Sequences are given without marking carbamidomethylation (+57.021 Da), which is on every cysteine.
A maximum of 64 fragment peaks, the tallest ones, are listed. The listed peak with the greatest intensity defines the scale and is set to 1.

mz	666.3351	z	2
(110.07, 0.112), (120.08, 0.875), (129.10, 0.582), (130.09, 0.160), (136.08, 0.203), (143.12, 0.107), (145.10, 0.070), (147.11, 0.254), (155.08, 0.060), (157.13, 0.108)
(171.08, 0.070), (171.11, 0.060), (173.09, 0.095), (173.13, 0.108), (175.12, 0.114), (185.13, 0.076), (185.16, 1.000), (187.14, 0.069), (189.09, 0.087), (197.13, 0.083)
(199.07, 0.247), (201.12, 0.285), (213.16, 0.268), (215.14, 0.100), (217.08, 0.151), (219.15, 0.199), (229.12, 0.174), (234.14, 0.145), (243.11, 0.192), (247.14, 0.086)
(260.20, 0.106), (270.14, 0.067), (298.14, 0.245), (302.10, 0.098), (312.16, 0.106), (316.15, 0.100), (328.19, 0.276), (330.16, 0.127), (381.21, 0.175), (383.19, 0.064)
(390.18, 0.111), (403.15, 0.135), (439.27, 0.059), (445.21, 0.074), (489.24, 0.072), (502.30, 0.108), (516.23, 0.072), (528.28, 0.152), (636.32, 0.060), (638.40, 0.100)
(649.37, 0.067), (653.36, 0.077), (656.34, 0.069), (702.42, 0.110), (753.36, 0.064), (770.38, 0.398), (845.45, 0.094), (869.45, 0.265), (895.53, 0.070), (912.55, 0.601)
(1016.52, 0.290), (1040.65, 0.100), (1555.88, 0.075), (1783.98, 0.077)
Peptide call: ESVFVNQFFSK
Reliability: 99%
Protein match: Guanylate cyclase (LOC118267003, A0A2H1WKG2)
Fragment matches:
| m/z | ion |
|---|---|
| 147.11 | y1 |
| 234.14 | y2 |
| 381.21 | y3 |
| 528.28 | y4 |
| 656.34 | y5 |
| 770.38 | y6 |
| 869.45 | y7 |
| 1016.52 | y8 |
| 217.08 | b2 |
| 316.15 | b3 |
| 129.10 | y1-H2O |
| 130.09 | y1-NH3 |
| 753.36 | y6-NH3 |
| 199.07 | b2-H2O |
| 298.14 | b3-H2O |
| 445.21 | b4-H2O |
| 189.09 | a2 |
| 390.18 | int NQF |
| 489.24 | int FVNQ |
| 120.08 | immonium F |

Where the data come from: Organisms in this study: Spodoptera frugiperda and Trichoplusia ni. Recorded for this sample: strain: Sf21; material: cells; extract: tryptic peptides, high pH reversed-phase prefractionated; method: MaxQuant Andromeda peak list, HCD FTMS. The digest was prepared with trypsin. Fragments with a clear isotope pattern were recalculated as singly charged ions.